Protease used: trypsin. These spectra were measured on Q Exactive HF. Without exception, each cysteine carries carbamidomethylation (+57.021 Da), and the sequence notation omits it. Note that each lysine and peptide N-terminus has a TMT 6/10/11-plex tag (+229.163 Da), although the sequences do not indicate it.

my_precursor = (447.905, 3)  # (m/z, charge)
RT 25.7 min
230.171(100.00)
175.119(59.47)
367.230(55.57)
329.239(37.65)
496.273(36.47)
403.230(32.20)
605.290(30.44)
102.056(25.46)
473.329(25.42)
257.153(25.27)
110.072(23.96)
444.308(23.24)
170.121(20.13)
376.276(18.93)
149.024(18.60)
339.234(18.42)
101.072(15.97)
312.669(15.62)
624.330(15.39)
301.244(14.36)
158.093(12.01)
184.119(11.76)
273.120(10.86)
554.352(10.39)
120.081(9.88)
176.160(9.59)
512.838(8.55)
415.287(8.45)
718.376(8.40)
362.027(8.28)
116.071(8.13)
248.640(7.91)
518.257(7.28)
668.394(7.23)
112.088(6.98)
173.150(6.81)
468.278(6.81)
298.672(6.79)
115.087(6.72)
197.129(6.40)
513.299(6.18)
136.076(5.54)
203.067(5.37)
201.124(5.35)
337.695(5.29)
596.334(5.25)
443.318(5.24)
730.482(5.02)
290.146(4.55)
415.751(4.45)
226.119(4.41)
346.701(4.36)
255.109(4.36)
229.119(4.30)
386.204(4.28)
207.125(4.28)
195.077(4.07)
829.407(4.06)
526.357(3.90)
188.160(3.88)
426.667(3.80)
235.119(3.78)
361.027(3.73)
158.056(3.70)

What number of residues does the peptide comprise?
It contains 9 residues.

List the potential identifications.
- HEQISDLDR (firm, 99%)

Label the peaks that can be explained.
* 101.072 = immonium Q
* 102.056 = immonium E
* 110.072 = immonium H
* 112.088 = immonium R-NH3
* 158.093 = y1-NH3
* 175.119 = y1
* 184.119 = b1 2+
* 201.124 = int(IS)
* 203.067 = int(SD)
* 229.119 = int(DL)
* 230.171 = intact tag
* 248.640 = b2 2+
* 273.120 = y2-NH3
* 290.146 = y2
* 312.669 = b3 2+
* 339.234 = a1
* 367.230 = b1
* 386.204 = y3-NH3
* 403.230 = y3
* 468.278 = a2
* 496.273 = b2
* 518.257 = y4
* 596.334 = a3
* 605.290 = y5
* 624.330 = b3
* 718.376 = y6
* 829.407 = y7-NH3

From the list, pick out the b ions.
b1, b2 and b3.